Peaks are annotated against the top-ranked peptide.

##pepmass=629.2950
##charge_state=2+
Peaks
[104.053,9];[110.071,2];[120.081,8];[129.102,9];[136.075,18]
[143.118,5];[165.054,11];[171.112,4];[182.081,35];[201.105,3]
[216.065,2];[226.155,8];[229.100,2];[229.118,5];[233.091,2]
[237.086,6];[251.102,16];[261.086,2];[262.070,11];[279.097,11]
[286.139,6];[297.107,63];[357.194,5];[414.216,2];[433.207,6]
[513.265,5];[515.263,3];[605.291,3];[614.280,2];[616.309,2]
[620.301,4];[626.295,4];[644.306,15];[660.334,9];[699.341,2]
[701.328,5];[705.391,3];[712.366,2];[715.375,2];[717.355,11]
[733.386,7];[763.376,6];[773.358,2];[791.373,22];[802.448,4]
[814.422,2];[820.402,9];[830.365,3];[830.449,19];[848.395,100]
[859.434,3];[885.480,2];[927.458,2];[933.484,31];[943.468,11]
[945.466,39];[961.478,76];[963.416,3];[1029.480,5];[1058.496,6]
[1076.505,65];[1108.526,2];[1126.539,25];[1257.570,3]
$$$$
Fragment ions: 182.081 -> y1, 297.107 -> y2, 614.280 -> y5, 1029.480 -> y9, 1126.539 -> y10, 229.100 -> b2, 357.194 -> b3, 414.216 -> b4, 515.263 -> b5, 644.306 -> b6, 791.373 -> b7, 848.395 -> b8, 961.478 -> b9, 1076.505 -> b10, 279.097 -> y2-H2O, 1108.526 -> y10-H2O, 626.295 -> b6-H2O, 773.358 -> b7-H2O, 943.468 -> b9-H2O, 1058.496 -> b10-H2O, 201.105 -> a2, 616.309 -> a6, 763.376 -> a7, 820.402 -> a8, 933.484 -> a9, 1257.570 -> parent, 143.118 -> internal GI-CO, 171.112 -> internal GI, 226.155 -> internal PK, 229.118 -> internal ID, 286.139 -> internal GID, 433.207 -> internal FGID, 513.265 -> internal PKGTE, 660.334 -> internal PKGTEF, 104.053 -> imm. M, 120.081 -> imm. F, 136.075 -> imm. Y
Candidate peptides:
#1 MPKGTEFGIDY (99%)
Chemical formula: C57H84N12O18S; Theoretical neutral mass: 1256.5747 Da; Backbone bonds with an ion: 10 of 10; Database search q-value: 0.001; Order not shown by the fragments: none

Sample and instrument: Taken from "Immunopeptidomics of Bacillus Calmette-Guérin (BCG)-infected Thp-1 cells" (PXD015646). Sample details: organism: Homo sapiens infected with Mycobacterium bovis BCG; strain: THP-1; material: macrophage-like cells (PMA-differentiated); treatment: infection with BCG-GFP; extract: HLA class I-bound peptides (W6/32 immunoprecipitation); fraction: pooled even HPLC fractions. The peptides were not produced by a protease digestion step. Recorded on Orbitrap Fusion Lumos.